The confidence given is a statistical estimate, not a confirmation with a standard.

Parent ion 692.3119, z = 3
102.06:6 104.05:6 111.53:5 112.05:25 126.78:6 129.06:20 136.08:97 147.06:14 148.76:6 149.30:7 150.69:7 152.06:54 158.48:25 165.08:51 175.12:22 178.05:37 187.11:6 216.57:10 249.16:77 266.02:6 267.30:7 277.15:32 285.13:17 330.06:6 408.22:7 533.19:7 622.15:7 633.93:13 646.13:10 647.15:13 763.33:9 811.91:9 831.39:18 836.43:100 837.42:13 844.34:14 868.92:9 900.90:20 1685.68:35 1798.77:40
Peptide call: YLLC[Carbamidomethyl]NADEMEPGTYKDR (0.90)
Mods: carbamidomethylation on C4
Chemical formula: C88H135N23O31S2
Precursor mass error: +0.1 ppm
Intensity explained: 49%
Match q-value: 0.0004
Source protein: NADH-quinone oxidoreductase subunit F (nuoF, P31979)
Protein positions: 86-102
Fragment ions: 102.06: immonium E; 104.05: immonium M; 136.08: immonium Y; 175.12: y1; 249.16: a2; 277.15: b2; 763.33: y13^2+; 836.43: y7; 1685.68: y14; 1798.77: y15

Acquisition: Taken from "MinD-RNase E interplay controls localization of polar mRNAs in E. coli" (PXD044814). Biological source: Escherichia coli. Sample details: strain: chi1488 (minicell-producing); material: minicells (cell poles); extract: anti-GFP pull-down of MS2-GFP-bound RNA, on-bead tryptic digest. Proteolytic enzyme: trypsin. Instrument = Q Exactive Plus. Where isotope peaks gave a fragment's charge, it was converted to its singly charged m/z.